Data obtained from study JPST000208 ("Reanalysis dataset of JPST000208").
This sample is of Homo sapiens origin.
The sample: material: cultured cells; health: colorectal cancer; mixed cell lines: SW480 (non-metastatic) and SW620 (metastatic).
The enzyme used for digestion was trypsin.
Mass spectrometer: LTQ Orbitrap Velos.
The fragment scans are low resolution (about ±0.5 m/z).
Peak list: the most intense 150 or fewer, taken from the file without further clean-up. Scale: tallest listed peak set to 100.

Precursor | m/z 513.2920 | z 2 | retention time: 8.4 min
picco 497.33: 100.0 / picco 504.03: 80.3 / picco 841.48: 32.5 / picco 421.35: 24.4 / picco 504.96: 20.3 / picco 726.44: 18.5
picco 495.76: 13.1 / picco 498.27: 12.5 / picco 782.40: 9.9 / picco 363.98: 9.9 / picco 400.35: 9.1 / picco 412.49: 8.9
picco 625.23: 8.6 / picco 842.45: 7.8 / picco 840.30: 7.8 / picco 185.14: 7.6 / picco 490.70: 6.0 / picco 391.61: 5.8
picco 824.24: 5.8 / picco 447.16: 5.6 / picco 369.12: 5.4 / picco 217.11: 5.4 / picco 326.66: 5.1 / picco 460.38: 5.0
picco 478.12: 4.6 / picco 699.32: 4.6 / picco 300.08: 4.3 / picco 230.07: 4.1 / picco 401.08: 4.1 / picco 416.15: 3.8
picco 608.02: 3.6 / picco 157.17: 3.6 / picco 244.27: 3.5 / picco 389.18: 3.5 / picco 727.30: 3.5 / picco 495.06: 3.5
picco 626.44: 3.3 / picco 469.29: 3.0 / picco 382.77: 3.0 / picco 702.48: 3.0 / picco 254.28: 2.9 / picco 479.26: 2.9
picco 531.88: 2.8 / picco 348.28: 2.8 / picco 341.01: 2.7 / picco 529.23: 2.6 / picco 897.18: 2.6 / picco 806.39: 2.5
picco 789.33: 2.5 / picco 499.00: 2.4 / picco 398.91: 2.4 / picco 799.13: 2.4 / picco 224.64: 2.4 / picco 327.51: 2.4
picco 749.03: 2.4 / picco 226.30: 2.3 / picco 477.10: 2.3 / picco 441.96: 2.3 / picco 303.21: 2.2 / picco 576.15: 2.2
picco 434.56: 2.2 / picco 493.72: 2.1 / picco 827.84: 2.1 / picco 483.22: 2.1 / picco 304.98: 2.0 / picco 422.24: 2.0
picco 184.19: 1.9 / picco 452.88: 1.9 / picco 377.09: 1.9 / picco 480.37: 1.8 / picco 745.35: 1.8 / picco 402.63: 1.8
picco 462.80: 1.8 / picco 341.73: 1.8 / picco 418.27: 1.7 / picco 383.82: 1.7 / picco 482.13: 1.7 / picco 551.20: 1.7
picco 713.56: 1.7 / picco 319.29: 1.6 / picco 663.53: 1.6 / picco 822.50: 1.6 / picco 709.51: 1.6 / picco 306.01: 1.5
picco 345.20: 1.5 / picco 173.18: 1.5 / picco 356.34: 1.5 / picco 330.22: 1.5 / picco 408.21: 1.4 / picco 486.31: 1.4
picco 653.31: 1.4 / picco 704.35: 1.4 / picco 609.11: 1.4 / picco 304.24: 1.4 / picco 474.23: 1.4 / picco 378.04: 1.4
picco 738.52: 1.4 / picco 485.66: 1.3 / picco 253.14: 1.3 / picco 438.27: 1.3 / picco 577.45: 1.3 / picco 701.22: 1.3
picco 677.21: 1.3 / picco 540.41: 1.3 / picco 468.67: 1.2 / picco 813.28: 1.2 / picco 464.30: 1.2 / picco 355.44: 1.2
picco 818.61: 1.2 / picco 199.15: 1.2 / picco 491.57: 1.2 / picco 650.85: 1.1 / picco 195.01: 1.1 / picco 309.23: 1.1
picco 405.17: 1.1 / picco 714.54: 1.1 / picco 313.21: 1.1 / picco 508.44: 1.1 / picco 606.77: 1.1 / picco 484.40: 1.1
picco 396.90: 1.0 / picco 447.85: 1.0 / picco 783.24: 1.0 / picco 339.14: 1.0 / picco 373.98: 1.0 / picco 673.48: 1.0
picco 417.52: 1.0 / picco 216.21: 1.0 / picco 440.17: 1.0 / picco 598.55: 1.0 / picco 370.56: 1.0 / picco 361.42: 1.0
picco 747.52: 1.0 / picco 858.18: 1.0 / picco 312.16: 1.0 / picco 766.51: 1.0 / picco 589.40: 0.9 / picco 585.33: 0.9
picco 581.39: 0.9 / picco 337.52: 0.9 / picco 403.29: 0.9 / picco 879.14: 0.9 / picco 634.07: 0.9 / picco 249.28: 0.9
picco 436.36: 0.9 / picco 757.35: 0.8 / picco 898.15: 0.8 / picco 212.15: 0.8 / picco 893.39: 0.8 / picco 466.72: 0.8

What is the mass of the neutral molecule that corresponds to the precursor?
The neutral mass is 1024.569 Da, from (m/z − 1.00728) × 2.

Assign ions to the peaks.
244.27 = y2 +PK, 400.35 = y3 +R, 497.33 = y4 +P, 625.23 = y5 +Q, 726.44 = y6 +T, 363.98 = y6^2+, 841.48 = y7 +D, 421.35 = y7^2+, 185.14 = b2 +AL, 300.08 = b3 +D, 529.23 = b5 +TQ, 782.40 = b7 +PR, 412.49 = y7-18^2+, 157.17 = a2, 504.03 = precursor-18^2+, 498.27 = y4 isotope, 727.30 = y6 isotope, 783.24 = b7 isotope, 842.45 = y7 isotope

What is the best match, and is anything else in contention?
ALDTQPRPK, 99%

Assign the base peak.
At m/z 497.33 the ion is y4, which denotes the last 4 residues (PRPK), charge 1+.

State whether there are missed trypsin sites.
No missed cleavages.

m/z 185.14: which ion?
The signal at m/z 185.14 is annotated b2: the first 2 residues (AL), charge 1+.

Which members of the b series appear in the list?
b2, b3, b5 and b7.